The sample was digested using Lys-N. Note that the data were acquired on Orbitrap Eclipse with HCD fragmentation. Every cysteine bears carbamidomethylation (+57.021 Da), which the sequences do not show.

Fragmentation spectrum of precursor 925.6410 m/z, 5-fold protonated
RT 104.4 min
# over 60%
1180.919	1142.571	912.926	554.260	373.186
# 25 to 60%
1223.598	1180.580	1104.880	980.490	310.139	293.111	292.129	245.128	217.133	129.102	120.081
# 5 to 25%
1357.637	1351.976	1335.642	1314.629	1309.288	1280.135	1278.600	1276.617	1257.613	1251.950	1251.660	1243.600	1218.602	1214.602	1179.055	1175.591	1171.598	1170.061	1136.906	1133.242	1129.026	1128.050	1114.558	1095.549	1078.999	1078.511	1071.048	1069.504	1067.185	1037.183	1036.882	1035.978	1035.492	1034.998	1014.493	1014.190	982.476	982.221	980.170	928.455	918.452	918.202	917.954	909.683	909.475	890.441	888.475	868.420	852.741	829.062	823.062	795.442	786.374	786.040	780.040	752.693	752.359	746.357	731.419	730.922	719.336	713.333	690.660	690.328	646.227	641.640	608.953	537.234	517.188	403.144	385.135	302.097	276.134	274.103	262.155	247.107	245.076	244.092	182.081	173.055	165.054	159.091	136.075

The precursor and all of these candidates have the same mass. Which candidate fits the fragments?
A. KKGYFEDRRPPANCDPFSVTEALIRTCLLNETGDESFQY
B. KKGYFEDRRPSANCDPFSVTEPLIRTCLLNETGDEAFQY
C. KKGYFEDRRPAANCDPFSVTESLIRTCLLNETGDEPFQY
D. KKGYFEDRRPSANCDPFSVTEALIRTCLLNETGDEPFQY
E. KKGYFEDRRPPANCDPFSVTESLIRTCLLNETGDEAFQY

Option D.

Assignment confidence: very strong
Assignments: 182.081 y1, 310.139 y2, 554.260 y4, 129.102 b2^2, 868.420 b7, 912.926 b15^2, 608.953 b15^3, 1034.998 b17^2, 690.328 b17^3, 1078.511 b18^2, 719.336 b18^3, 1128.050 b19^2, 752.359 b19^3, 786.040 b20^3, 829.062 b21^3, 1278.600 b22^2, 852.741 b22^3, 890.441 b23^3, 980.170 b25^3, 1067.185 b27^3, 1104.880 b28^3, 1142.571 b29^3, 1180.580 b30^3, 1223.598 b31^3, 1314.629 b34^3, 1357.637 b35^3, 292.129 y2-H2O, 293.111 y2-NH3, 537.234 y4-NH3, 1069.504 b18-H2O^2, 1170.061 b20-NH3^2, 173.055 int GD, 217.133 int PF-CO, 244.092 int NE, 245.076 int ED, 245.128 int PF, 274.103 int TGD, 276.134 int FQ, 302.097 int GDE, 373.186 int PFQ, 403.144 int ETGD, 120.081 Imm-F, 136.075 Imm-Y, 690.660 b17^3 iso1, 752.693 b19^3 iso1, 786.374 b20^3 iso1, 1035.492 b17^2 iso1, 1180.919 b30^3 iso1